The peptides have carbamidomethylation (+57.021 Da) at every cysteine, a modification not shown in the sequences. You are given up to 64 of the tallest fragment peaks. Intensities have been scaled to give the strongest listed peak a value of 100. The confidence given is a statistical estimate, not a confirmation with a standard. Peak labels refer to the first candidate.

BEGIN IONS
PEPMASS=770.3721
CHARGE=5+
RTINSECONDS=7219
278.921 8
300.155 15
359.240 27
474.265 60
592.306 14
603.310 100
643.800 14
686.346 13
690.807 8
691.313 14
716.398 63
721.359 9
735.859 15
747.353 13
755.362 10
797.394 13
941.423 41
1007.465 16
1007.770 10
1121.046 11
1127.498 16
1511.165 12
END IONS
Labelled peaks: y(5) at 603.310, y(6) at 716.398, y(4) at 474.265, y(3) at 359.240, b(3) at 300.155, b(13)(2+) at 747.353, b(12)(2+) at 690.807
Putative peptide: AIDITNHEDSFHLVYNEDEESRYALGILEDIAR
Match confidence: about even, 60%
Also possible: none close

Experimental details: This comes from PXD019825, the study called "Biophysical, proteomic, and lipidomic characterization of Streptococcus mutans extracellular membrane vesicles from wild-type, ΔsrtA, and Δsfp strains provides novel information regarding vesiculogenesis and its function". The sample was sourced from Streptococcus mutans serotype C. Experimental condition: material: cytoplasmic membrane; medium: Terleckyj defined medium; genotype: srtA deletion. The digesting enzyme was trypsin. For these measurements the instrument was Q Exactive HF.